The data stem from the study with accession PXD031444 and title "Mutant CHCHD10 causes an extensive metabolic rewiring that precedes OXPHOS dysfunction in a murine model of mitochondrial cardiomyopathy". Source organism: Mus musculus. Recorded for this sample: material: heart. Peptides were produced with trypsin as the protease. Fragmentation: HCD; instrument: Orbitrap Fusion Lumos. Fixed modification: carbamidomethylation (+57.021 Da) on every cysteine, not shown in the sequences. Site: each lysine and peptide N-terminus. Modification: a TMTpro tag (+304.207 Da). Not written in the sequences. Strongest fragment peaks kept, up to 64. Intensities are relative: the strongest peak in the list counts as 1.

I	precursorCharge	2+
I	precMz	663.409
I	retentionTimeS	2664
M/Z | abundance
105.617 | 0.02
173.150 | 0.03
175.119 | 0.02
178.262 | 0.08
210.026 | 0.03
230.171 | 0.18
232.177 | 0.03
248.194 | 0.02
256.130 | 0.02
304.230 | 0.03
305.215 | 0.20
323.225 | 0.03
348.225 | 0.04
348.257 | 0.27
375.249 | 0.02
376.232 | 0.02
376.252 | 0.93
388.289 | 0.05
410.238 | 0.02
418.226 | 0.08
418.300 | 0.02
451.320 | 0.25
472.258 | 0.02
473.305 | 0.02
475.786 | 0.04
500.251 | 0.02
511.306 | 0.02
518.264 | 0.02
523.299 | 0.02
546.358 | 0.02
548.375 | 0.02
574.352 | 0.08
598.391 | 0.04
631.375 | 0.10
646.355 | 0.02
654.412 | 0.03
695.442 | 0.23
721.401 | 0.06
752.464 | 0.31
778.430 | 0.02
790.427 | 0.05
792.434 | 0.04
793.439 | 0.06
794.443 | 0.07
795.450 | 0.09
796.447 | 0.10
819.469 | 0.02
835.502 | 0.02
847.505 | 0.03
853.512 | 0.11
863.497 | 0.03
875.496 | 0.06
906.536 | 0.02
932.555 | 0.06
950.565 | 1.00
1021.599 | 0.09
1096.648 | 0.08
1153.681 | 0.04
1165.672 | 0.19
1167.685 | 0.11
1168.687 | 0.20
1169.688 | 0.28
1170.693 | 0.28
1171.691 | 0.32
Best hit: APTGPFK (confidence 99%)
Backbone bonds with an ion: 6 of 6
Precursor neutral mass: 1324.803 Da
Labelled peaks:
950.565  y6
376.252  b1
752.464  y4
348.257  a1
451.320  y1
695.442  y3
305.215  whole tag
853.512  y5
631.375  b4
574.352  b3
932.555  y6-H2O
875.496  b6
475.786  y6++
598.391  y2
847.505  a6
546.358  a3
500.251  int. PTGPF
473.305  b2
835.502  y5-H2O
256.130  int. PTG